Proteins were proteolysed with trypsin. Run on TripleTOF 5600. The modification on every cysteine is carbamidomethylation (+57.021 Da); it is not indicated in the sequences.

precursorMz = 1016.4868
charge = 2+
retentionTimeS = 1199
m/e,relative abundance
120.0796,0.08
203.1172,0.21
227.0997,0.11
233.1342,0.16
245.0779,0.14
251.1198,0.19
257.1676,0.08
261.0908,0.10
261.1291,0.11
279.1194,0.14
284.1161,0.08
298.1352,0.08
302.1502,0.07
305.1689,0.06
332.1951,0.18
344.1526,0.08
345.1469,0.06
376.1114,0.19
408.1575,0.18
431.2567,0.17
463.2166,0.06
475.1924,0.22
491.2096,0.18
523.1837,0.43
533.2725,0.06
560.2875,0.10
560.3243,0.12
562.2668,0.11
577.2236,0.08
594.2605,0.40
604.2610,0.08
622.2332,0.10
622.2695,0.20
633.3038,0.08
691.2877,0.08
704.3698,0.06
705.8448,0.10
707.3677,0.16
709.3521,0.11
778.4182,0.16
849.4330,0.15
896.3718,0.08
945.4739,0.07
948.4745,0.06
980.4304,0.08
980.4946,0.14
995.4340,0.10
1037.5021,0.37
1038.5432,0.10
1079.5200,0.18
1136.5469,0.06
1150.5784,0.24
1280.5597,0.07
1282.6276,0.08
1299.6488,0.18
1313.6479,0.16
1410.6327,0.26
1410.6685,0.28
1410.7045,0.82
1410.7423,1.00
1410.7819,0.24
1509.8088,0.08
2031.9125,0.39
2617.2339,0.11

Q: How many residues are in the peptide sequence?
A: Peptide length = 18 residues.

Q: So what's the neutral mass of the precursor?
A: Mass (neutral) 2030.959 Da, computed as (m/z − 1.00728) × 2.

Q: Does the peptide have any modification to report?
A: Modifications to report: none.

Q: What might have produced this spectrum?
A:
  FMEDVPYLGMAAFEVGQK [99%]

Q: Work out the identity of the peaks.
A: 1410.7045 -> y13, 523.1837 -> b4, 1037.5021 -> y10, 1150.5784 -> y11, 251.1198 -> a2, 332.1951 -> y3, 408.1575 -> b3, 431.2567 -> y4, 1313.6479 -> y12, 778.4182 -> y7, 707.3677 -> y6, 849.4330 -> y8, 279.1194 -> b2, 980.4946 -> y9, 562.2668 -> PYLGM internal, 705.8448 -> y13^2, 120.0796 -> Imm-F, 633.3038 -> PYLGMA internal, 302.1502 -> LGM internal